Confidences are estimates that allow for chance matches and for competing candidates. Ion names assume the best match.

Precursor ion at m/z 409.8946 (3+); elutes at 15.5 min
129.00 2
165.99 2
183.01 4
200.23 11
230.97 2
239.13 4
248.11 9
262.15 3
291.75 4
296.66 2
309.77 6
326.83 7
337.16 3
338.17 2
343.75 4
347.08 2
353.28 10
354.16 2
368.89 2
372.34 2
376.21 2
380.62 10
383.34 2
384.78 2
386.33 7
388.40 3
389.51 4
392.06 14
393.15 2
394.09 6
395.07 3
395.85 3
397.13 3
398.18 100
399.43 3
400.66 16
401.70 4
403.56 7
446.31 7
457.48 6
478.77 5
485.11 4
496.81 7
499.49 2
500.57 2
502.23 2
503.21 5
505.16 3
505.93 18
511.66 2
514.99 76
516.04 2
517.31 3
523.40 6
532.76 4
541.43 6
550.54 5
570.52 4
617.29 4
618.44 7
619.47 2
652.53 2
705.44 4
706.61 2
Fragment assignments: 388.40: y3 +KIK, 517.31: y4 +E, 618.44: y5 +T, 705.44: y6 +S, 353.28: y6^2, 514.99: y9^2 +HSV, 200.23: b2 +AQ, 337.16: b3 +H, 523.40: b5 +SV, 505.93: y9-H2O^2, 619.47: y5 13C, 706.61: y6 13C
Peptide call: AQHSVSTEKIK [0.99]
Chemical formula: C52H90N16O18 | Precursor mass error: +0.1 ppm | Matched intensity: 31% | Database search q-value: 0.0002 | Protein match: 14 kDa phosphohistidine phosphatase (Phpt1, Q9DAK9) | Position in protein: 99-109 | Species: Mus musculus

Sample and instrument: Organism(s): Mus musculus. Digest: trypsin. Mass spectrometer: LTQ Orbitrap Elite. Fragmentation method: CID. Expect fragment mass errors of up to 0.5 m/z.